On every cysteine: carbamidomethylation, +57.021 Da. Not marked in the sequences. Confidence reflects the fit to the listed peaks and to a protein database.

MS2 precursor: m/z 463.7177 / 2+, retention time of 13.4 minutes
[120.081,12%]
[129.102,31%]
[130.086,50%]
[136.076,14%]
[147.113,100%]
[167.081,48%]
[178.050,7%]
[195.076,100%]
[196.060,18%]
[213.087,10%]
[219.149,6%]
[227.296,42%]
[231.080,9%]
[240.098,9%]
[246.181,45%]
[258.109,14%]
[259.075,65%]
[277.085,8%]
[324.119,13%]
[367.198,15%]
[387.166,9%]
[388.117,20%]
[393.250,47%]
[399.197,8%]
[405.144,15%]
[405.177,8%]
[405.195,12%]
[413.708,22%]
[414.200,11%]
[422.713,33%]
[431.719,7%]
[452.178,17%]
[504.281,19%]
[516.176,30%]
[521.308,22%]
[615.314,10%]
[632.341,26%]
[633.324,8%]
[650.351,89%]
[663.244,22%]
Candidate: EM(ox)EQFVK
Confidence: 99%
Modified residues: oxidation on M2 | Molecular formula: C40H63N9O14S | Theoretical neutral mass: 925.4215 Da | Precursor error: -0.7 ppm | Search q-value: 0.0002 | Protein match: Testin (TES, Q9UGI8) | Residues: 174-180 | Taxon: Homo sapiens | Residues whose order the peaks leave open: none
Peak labels: 147.113 (y1), 650.351 (y5), 259.075 (b2-H2O), 130.086 (y1-NH3), 393.250 (y3), 246.181 (y2), 129.102 (y1-H2O), 516.176 (b4-H2O), 632.341 (y5-H2O), 663.244 (b5-H2O), 521.308 (y4), 388.117 (b3-H2O), 504.281 (y4-NH3), 367.198 (y6-CH4SO^2), 405.144 (M(ox)EQ internal), 258.109 (EQ internal), 120.081 (Imm-F), 213.087 (b2-CH4SO), 240.098 (EQ-H2O internal), 387.166 (EQF-H2O internal), 405.177 (EQF internal), 633.324 (y5-NH3), 277.085 (b2), 399.197 (y6^2), 431.719 (precursor-CH4SO^2)

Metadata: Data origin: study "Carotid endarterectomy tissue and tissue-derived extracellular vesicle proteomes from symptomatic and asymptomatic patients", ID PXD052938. Material from Homo sapiens was analysed. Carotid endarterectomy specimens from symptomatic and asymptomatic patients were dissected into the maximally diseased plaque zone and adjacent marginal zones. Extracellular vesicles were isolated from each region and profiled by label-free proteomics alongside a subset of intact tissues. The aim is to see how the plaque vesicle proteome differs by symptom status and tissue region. The digest was prepared with trypsin. The peptide ions were fragmented by HCD; the mass spectrometer was Orbitrap Exploris 480.